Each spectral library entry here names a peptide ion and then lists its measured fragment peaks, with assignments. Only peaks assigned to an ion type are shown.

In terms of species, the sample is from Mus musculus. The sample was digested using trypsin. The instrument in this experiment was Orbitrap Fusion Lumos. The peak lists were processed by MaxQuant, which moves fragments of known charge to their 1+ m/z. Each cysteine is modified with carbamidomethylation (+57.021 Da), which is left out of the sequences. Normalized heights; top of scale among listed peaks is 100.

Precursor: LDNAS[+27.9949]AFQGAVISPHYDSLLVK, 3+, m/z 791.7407
120.081	31	F immonium
129.102	8	y1-H2O
130.086	13	y1-NH3
136.076	53	Y immonium
147.112	7	y1
201.123	6	a2
213.159	9	int(VI)
229.118	17	b2
301.113	6	int(DNA)
343.160	30	b3
386.204	6	a4
414.197	15	b4
579.810	15	y10²⁺
813.940	27	y15²⁺
841.394	17	b16-H2O²⁺
971.512	6	y18-H2O²⁺
972.005	12	y18-NH3²⁺
1071.583	72	y9
1130.565	15	y21²⁺
1158.613	87	y10
1271.697	64	y11
1370.765	24	y12
1441.804	6	y13
1498.825	100	y14
1609.860	50	y15-NH3
1773.948	77	y16
1844.991	33	y17
1960.014	88	y18
2031.058	35	y19
2145.089	34	y20
Match confidence: highly likely, 90%

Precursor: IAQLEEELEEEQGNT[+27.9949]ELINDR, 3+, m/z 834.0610
175.119	11	y1
185.128	4	b2
240.097	4	int(EQ-H2O)
241.081	12	int(EE-H2O)
243.133	6	int(LE)
258.108	4	int(EQ)
259.092	14	int(EE)
290.145	4	y2
313.186	18	b3
372.175	7	int(LEE)
388.135	3	int(EEE)
404.188	39	y3
426.268	5	b4
442.228	5	int(AQLE)
501.217	7	int(LEEE)
517.272	38	y4
555.314	11	b5
630.356	27	y5
684.356	11	b6
759.397	20	y6
795.390	4	b7-H2O
796.369	6	b7-NH3
813.398	36	b7
870.429	26	y7-H2O
888.440	19	y7
926.483	27	b8
1002.482	28	y8
1042.480	15	y9-NH3
1055.525	25	b9
1059.504	100	y9
1169.549	7	y10-H2O
1170.535	18	y10-NH3
1184.564	18	b10
1187.563	39	y10
1299.580	5	y11-NH3
1313.606	4	b11
1316.613	7	y11
1445.650	7	y12
Match confidence: highly likely, 90%